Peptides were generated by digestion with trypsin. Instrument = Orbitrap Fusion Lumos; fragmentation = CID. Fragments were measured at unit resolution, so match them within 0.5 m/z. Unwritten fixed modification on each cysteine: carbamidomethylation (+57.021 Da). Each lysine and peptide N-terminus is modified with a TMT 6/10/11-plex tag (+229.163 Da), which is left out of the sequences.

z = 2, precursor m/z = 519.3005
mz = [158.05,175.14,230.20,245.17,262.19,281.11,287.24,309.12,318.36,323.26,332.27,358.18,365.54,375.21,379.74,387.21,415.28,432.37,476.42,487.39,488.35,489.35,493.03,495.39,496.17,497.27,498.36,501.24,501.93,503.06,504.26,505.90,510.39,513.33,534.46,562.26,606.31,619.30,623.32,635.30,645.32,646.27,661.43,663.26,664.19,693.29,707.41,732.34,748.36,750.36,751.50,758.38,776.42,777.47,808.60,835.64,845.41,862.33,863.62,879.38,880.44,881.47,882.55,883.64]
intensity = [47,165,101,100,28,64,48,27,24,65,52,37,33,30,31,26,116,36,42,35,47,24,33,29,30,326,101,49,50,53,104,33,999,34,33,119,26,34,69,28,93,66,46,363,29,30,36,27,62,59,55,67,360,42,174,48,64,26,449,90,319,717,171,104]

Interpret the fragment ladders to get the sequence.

The uncharged mass of the precursor at m/z 519.3005 (2+) is 1036.586 Da.

The y series goes from the C-terminus, and its starting value is water plus a proton (19.018):
y1 175.14: +156.12 = R
y3 375.21: +200.07 = a gap that fits A + E, or L/I + S, or T + V (order open)
y5 623.32: +248.11 = a gap that fits F + T, or M(+15.99) + T (order open)
What is left from the last y ion to MH+: 414.27 = a gap that fits A + N, or G + Q, after taking off the terminal +229.16 (order open)

b ladder from the N-terminus, baseline proton = 1.007:
b1 287.24: +286.23 = G with the terminal +229.16
b2 415.28: +128.04 = Q
b3 562.26: +146.98 = F
b4 663.26: +101.00 = T
b6 863.62: +200.36 = a gap that fits A + E, or L/I + S, or T + V (order open)
What is left from the last b ion to MH+ less water: 155.96 = R

These singly charged ions give only part of the sequence: GQFT[200.36]R.

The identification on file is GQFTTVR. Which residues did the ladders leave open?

TV weighs 200.116, for the gap of 200.36.
Peptide mass: 1036.587 Da (calculated).

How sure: 0.90
Peaks accounted for: 158.05 [y1-NH3+], 175.14 [y1+], 287.24 [b1+], 358.18 [y3-NH3+], 375.21 [y3+], 387.21 [a2+], 415.28 [b2+], 510.39 [precursor-H2O++], 562.26 [b3+], 606.31 [y5-NH3+], 623.32 [y5+], 645.32 [b4-H2O+], 663.26 [b4+], 664.19 [b4+ iso1], 845.41 [b6-H2O+], 863.62 [b6+]